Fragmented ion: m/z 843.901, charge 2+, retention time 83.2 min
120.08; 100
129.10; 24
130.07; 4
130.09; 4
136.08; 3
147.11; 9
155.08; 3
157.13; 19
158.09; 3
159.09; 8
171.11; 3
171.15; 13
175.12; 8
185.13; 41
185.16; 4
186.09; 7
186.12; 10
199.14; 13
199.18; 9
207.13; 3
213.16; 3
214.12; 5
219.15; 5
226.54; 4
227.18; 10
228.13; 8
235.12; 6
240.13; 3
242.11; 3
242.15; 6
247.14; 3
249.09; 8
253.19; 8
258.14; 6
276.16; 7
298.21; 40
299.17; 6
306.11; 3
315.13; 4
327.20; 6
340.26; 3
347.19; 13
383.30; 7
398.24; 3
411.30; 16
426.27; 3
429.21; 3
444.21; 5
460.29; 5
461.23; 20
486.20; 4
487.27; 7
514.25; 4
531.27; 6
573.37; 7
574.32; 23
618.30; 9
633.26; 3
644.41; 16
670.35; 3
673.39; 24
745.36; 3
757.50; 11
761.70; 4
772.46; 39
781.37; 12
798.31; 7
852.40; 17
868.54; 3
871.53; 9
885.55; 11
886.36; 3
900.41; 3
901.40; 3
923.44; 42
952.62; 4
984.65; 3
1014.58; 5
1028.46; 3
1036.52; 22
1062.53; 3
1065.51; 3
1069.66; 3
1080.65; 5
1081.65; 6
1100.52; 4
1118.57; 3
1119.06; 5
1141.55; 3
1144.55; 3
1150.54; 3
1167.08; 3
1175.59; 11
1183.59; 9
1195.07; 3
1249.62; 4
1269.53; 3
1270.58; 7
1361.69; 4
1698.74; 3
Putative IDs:
1) FDGPSFIAAYSPC(+57.02)VR: high, 99%
Mods: carbamidomethylation on C13
Elemental formula: C77H111N19O22S
Matched intensity: 27%
Bonds covered: 8 of 14
From protein: 2-oxoacid:ferredoxin oxidoreductase, beta subunit (Ferpe_1200, H9UCP5)
Organism: Fervidobacterium pennivorans
Measured neutral mass: 1685.787 Da
Cleavage: one end was not made by the enzyme
Residues the ladder does not order: F1-S5, P12-V14
Peaks accounted for: 175.12 is y1, 531.27 is y4, 618.30 is y5, 781.37 is y6, 852.40 is y7, 923.44 is y8, 1036.52 is y9, 1183.59 is y10, 158.09 is y1-NH3, 514.25 is y4-NH3, 486.20 is b5-H2O, 633.26 is b6-H2O, 242.11 is internal GPS, 120.08 is imm F, 136.08 is imm Y

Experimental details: The sample was prepared from Fervidobacterium pennivorans DSM 9078. Sample conditions: strain: DSM 9078; genome: CP003260. Digested with trypsin. Instrument: Orbitrap Exploris 480.